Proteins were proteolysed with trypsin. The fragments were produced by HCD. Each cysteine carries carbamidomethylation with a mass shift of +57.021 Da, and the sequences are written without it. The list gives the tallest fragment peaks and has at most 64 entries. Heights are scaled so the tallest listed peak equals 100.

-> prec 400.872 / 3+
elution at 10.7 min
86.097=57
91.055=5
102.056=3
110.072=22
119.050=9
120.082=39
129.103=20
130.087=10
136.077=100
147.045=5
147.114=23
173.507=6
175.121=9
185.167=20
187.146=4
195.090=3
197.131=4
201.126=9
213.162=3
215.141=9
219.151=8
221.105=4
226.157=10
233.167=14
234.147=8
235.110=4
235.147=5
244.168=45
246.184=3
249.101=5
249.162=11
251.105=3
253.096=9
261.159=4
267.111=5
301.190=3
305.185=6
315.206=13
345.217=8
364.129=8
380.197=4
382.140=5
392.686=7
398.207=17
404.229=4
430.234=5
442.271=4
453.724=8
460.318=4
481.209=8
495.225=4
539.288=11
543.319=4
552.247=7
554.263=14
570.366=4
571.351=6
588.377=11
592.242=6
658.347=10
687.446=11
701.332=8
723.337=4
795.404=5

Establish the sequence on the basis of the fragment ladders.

The neutral mass calculated from the precursor m/z 400.872 and charge 3+ is 1199.594 Da.

y ladder, read from the C-terminal end, beginning with water plus a proton (19.018):
y1 147.114: +128.096 = K
y2 244.168: +97.054 = P
y3 315.206: +71.038 = A
y4 430.234: +115.028 = D
y5 543.319: +113.085 = L/I
y6 658.347: +115.028 = D
y7 795.404: +137.057 = H
The whole peptide (MH+) lies 405.20 above the last y ion, matching a gap that this step does not resolve

Putting the steps together: (405.20 Da)HDLDAPK. This is not a full sequence. L is written for L/I.

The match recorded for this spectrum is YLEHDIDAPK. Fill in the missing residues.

- YLE: calculated 405.190, observed 405.20
Calculated mass 1199.582 Da; observed 1199.594 Da.

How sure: firm, 99%
Labelled peaks: 86.097: imm L/I | 102.056: imm E | 110.072: imm H | 129.103: y_1-H2O | 130.087: y_1-NH3 | 136.077: imm Y | 147.114: y_1 | 226.157: y_2-H2O | 244.168: y_2 | 249.101: int EH-H2O | 249.162: a_2 | 253.096: int HD | 267.111: int EH | 315.206: y_3 | 364.129: int EHD-H2O | 380.197: int LEH | 382.140: int EHD | 398.207: y_7++ | 430.234: y_4 | 453.724: y_8-H2O++ | 481.209: int HDID | 495.225: int LEHD | 543.319: y_5 | 658.347: y_6 | 795.404: y_7